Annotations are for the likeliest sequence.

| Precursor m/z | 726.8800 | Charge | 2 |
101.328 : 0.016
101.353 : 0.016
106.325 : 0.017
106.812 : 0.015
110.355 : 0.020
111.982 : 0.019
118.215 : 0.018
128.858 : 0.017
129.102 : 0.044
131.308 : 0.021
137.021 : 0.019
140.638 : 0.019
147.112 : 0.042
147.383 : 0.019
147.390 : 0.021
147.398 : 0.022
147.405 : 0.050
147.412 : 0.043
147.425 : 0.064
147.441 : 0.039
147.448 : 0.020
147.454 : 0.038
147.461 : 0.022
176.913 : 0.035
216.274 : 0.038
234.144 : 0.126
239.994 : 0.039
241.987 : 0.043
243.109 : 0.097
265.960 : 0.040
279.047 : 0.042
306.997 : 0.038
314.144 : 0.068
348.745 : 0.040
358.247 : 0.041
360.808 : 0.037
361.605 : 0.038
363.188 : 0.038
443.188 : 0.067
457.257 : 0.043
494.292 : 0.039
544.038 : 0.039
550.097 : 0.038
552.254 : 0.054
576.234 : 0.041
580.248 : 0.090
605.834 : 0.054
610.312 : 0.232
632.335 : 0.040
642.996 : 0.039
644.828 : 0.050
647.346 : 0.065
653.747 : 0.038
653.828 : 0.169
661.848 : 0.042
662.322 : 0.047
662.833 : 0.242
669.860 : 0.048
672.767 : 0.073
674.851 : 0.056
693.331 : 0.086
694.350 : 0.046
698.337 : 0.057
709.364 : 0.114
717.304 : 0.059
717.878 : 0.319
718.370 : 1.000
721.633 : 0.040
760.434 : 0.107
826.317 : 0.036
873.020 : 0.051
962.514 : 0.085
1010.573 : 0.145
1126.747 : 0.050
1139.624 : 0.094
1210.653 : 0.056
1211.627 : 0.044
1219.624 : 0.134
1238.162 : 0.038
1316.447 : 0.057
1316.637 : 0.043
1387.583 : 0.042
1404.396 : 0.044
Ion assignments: 147.112 y1 +K | 234.144 y2 +S | 363.188 y3 +E | 647.346 y5 +RQ | 760.434 y6 +L | 1010.573 y8 +HL | 1139.624 y9 +E | 1210.653 y10 +A | 605.834 y10^2+ | 669.860 y11^2+ +Q | 243.109 b2 +NQ | 314.144 b3 +A | 443.188 b4 +E | 580.248 b5 +H | 693.331 b6 +L | 962.514 b8 +LR | 1219.624 b10 +QE | 610.312 b10^2+ | 653.828 b11^2+ +S | 129.102 y1-H2O | 644.828 b11-H2O^2+ | 552.254 a5 | 717.878 prec-H2O^2+ | 718.370 prec-NH3^2+
Candidate peptides:
1. NQAEHLLRQESK - 0.99
Mods: none | Chemical formula: C60H101N21O21 | Calculated mass: 1451.7481 Da | Explained intensity: 57% | Bond coverage: 11 of 11 | Order taken from the database: none

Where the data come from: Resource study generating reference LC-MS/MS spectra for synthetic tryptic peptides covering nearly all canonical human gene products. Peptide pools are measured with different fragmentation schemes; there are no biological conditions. Recorded for this sample: run type: standard. Peptides were fragmented with HCD. These are synthetic peptides, not a digest.